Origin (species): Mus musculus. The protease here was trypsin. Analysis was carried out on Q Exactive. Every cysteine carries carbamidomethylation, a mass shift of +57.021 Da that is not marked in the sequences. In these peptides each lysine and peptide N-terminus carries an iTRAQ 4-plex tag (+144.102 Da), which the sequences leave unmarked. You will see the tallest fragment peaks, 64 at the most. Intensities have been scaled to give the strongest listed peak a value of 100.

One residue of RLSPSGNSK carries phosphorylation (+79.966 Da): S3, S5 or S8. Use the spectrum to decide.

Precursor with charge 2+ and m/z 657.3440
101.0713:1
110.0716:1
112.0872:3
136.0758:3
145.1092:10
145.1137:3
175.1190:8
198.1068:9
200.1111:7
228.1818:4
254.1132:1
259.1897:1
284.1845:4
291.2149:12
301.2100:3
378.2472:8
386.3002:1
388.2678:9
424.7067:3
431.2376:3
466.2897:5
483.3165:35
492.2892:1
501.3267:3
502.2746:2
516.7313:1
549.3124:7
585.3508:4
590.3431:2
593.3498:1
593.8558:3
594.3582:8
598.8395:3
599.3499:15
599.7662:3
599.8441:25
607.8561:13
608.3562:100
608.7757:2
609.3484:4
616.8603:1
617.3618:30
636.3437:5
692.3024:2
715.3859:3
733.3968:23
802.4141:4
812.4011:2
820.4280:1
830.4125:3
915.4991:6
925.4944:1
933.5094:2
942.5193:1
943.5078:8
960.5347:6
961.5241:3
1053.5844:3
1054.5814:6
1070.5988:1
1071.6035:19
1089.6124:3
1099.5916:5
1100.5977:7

The site is S3, and the peptide is written RLS[Phospho]PSGNSK. Checked against y5 at 636.3437 and y6 at 733.3968: S3 fits, no fit for S5. The ions y2 at 378.2472, y4 at 549.3124 and y6 at 733.3968 fit S3 and not S8.

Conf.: very strong
Annotation: 112.0872 immonium R-NH3 | 145.1092 whole tag | 291.2149 y1 | 301.2100 b1 | 378.2472 y2 | 386.3002 a2 | 483.3165 b3-H3PO4 | 492.2892 y3 | 549.3124 y4 | 608.3562 parent-H3PO4^2 | 636.3437 y5 | 715.3859 y6-H2O | 733.3968 y6 | 802.4141 y7-H3PO4 | 915.4991 y8-H3PO4 | 925.4944 b8-H3PO4